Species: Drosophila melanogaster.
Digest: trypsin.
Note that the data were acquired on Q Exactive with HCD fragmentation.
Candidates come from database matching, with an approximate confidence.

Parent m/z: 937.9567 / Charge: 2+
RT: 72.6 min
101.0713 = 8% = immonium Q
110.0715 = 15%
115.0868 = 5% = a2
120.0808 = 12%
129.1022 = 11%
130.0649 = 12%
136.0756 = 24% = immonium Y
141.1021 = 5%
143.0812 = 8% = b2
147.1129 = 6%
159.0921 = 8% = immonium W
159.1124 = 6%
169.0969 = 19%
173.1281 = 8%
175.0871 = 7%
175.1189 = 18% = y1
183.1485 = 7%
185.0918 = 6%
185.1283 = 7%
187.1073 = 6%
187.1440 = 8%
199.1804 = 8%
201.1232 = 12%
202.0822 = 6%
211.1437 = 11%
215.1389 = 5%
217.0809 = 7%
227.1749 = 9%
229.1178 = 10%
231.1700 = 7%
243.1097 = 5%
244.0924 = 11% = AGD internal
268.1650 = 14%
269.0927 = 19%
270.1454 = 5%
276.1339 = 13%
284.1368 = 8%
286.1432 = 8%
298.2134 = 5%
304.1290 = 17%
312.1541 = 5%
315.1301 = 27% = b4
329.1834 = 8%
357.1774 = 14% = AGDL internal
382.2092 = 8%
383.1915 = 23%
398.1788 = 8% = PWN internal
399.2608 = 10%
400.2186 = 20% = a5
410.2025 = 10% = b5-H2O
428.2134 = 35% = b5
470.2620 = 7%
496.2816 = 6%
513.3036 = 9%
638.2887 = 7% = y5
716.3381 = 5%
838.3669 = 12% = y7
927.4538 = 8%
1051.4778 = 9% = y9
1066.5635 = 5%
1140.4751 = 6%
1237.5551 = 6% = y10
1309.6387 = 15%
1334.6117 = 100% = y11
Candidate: AAGDLIPWNVAEQYGDR
Match probability: 99%
Modified residues: none
Molecular formula: C83H123N23O27
Theoretical neutral mass: 1873.8959 Da
Precursor mass error: +1.6 ppm
Intensity explained: 44%
Bond coverage: 9 of 16
Source protein: RNA cytidine acetyltransferase (l(1)G0020, Q9W3C1)
Taxon: Drosophila melanogaster
Order not fixed by the main ion series: G3-D4, N9-V10, A11-E12, Q13-D16